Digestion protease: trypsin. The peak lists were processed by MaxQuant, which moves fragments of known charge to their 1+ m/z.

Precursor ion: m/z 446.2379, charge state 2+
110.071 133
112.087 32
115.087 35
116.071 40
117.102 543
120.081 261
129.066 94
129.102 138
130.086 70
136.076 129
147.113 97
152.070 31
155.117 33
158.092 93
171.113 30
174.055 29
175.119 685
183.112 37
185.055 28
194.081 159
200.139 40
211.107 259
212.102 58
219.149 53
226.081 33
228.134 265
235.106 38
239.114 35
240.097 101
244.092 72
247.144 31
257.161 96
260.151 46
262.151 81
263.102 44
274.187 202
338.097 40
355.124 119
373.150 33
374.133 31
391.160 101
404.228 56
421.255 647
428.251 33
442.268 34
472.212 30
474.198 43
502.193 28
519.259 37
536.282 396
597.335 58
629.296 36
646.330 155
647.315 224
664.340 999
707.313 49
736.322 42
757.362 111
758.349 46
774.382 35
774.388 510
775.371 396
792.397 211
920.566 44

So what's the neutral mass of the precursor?
Neutral mass = 2 × (m/z − 1.00728) = 890.461 Da.

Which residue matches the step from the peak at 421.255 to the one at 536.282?
The residue mass of aspartate (D) is 115.027, which matches the gap of 115.027.

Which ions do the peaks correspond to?
y1 175.119
y2 274.187
y3 421.255
y4 536.282
y5 664.340
y6 792.397
b2 228.134
y1-NH3 158.092
y2-NH3 257.161
y3-NH3 404.228
y4-NH3 519.259
y5-H2O 646.330
y5-NH3 647.315
y6-H2O 774.388
y6-NH3 775.371
b2-NH3 211.107
a2 200.139
internal FV-CO 219.149
internal DF-CO 235.106
internal QD 244.092
internal FV 247.144
internal DF 263.102
internal QDF 391.160
immonium R-NH3 112.087
immonium F 120.081

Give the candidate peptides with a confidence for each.
VQQDFVR, very high, 99%

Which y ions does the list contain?
y1, y2, y3, y4, y5 and y6.

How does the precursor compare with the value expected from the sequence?
The computed m/z is 446.2378; the error is therefore +0.3 ppm.

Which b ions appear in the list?
b2.

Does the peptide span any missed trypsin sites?
Missed sites: 0.